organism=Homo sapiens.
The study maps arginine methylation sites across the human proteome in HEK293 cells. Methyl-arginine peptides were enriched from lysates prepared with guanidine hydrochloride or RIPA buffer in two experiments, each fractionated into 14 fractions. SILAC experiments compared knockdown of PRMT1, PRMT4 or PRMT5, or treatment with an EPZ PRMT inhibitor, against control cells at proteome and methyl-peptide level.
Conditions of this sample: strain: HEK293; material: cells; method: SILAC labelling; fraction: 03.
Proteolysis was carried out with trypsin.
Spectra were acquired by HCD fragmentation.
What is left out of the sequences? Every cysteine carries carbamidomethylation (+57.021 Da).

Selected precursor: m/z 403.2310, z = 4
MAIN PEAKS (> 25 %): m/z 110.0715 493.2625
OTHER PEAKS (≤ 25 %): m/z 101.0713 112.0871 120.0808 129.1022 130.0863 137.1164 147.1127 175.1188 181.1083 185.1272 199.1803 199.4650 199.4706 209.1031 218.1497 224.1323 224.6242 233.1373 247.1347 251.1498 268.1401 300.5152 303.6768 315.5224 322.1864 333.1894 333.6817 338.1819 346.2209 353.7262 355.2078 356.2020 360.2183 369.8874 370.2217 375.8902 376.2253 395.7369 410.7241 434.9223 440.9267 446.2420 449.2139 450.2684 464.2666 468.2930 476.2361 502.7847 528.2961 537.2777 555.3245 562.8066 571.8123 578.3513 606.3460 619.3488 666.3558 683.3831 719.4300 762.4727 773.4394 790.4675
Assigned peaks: 147.1127: y1; 218.1497: y2; 355.2078: y3; 468.2930: y4; 555.3245: y5; 683.3831: y6; 410.7241: y7^2; 446.2420: y8^2; 502.7847: y9^2; 356.2020: b3; 493.2625: b4; 247.1347: b4^2; 606.3460: b5; 303.6768: b5^2; 719.4300: b6; 360.2183: b6^2; 790.4675: b7; 395.7369: b7^2; 464.2666: b8^2; 528.2961: b9^2; 571.8123: b10^2; 129.1022: y1-H2O; 130.0863: y1-NH3; 338.1819: y3-NH3; 666.3558: y6-NH3; 333.1894: y6-H2O^2; 333.6817: y6-NH3^2; 268.1401: b2-NH3; 476.2361: b4-NH3; 773.4394: b7-NH3; 562.8066: b10-H2O^2; 619.3488: b11-H2O^2; 101.0713: a1; 578.3513: a5; 762.4727: a7; 181.1083: internal AH-CO; 185.1272: internal IA; 209.1031: internal AH; 251.1498: internal HL; 322.1864: internal AHL; 110.0715: Imm-H; 112.0871: Imm-R-NH3
Leading candidate: QRAHLIAHQSLHAK, probability 99%
Modifications: none
Calculated monoisotopic mass: 1608.8961 Da
Precursor mass error: -0.7 ppm
Matched intensity: 73%
Bond coverage: 11 of 13
From protein: Zinc finger protein 213 (ZNF213, O14771)